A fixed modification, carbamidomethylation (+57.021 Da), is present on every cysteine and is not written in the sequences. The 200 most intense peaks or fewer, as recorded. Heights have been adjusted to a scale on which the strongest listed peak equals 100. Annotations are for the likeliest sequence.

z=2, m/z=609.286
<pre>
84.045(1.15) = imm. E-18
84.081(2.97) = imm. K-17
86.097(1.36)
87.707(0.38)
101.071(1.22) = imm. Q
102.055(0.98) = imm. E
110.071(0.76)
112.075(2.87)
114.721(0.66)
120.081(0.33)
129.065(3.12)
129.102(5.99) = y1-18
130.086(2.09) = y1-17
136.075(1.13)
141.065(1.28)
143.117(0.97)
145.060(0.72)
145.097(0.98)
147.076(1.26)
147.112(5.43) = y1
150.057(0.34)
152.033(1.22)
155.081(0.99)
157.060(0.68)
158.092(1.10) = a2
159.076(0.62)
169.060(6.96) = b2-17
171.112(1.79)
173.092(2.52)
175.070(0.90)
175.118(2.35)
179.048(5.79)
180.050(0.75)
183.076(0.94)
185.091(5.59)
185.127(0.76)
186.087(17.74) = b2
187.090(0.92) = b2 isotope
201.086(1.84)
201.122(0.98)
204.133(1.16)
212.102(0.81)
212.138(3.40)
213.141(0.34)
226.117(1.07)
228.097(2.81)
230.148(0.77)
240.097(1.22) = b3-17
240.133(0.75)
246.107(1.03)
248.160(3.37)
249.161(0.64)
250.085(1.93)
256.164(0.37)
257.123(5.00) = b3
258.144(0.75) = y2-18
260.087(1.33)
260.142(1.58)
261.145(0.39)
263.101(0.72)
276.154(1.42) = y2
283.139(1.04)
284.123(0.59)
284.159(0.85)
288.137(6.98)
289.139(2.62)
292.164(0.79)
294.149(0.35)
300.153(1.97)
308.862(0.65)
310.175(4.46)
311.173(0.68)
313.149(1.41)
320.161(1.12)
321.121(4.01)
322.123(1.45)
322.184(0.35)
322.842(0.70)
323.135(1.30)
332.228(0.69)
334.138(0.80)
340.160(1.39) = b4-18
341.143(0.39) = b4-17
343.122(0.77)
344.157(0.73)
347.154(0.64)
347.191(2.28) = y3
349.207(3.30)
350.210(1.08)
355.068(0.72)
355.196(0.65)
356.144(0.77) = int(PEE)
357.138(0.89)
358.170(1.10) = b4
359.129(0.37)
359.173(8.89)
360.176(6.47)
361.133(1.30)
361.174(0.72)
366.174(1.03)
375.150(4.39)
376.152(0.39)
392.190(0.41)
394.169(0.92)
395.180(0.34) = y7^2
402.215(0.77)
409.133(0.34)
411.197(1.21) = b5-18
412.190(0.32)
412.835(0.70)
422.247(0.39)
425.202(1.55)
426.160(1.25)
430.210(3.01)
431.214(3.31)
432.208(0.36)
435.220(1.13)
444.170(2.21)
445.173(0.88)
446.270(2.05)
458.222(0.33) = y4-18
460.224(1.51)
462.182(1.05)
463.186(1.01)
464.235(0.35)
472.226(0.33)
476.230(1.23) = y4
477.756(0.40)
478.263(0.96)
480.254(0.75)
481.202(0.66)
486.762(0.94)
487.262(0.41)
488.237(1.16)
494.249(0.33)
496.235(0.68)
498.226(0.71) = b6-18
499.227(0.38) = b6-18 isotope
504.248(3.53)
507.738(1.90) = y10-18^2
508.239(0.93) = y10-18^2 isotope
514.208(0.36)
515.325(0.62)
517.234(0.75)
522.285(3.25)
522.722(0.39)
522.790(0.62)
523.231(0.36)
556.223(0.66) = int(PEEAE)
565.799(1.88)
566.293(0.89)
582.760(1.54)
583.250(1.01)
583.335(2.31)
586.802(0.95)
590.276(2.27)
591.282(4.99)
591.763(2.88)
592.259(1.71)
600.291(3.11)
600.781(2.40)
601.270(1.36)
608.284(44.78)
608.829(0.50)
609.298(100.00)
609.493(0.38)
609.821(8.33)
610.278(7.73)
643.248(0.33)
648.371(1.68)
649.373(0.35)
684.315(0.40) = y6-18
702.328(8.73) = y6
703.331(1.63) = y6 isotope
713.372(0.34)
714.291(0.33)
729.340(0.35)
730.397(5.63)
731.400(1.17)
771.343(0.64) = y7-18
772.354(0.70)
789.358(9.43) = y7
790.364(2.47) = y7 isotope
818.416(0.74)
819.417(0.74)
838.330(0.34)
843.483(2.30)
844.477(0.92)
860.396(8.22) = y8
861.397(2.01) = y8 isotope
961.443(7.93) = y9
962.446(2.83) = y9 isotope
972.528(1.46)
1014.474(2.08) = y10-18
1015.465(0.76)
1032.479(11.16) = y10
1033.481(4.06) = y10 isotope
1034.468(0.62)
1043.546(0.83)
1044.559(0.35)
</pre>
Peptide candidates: {"GQATASPEEAEK": "99%"}
Mods: none
Formula: C49H80N14O22
Calculated mass: 1216.5572 Da
Explained intensity: 25%
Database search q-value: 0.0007
Residues whose order the peaks leave open: G1-Q2, P7-E8

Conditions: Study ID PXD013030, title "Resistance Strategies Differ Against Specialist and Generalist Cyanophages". The protease used was trypsin. MS instrument: Q Exactive | fragmentation: HCD.